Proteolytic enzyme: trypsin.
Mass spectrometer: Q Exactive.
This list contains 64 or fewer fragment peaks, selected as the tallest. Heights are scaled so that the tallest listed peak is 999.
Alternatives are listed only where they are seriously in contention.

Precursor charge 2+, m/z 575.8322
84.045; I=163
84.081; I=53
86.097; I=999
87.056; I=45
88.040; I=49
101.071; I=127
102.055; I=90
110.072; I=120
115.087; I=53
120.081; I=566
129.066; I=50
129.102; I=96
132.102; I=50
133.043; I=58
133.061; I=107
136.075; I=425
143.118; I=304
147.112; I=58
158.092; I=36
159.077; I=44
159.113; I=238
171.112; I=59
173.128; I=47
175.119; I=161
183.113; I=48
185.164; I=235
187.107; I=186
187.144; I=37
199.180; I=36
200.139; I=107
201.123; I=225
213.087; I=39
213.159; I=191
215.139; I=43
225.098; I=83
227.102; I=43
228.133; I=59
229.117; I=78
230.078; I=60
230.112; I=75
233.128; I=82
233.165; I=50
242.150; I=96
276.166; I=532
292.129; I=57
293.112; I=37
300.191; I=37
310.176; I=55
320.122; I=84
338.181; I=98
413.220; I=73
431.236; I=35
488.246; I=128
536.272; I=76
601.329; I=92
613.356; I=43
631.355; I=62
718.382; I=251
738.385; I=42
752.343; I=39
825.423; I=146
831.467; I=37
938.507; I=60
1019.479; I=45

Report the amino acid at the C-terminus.
R, arginine.

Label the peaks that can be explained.
y1 +R at 175.12, y2 +T at 276.17, y4 +PD at 488.25, y5 +L at 601.33, y6 +H at 738.39, y7 +S at 825.42, y8 +I at 938.51, b2 +VL at 213.16, y1-NH3 at 158.09, a2 at 185.16, internal-ISH at 338.18, L/I immonium at 86.10, D immonium at 88.04, H immonium at 110.07

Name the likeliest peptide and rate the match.
VLISHLPDTR, probability 0.99
Probable co-eluting peptide: GDFISTVQQR (2+, m/z 575.80): b3 at 320.12, y3 at 431.24, y5 at 631.36, y6 at 718.38, y7 at 831.47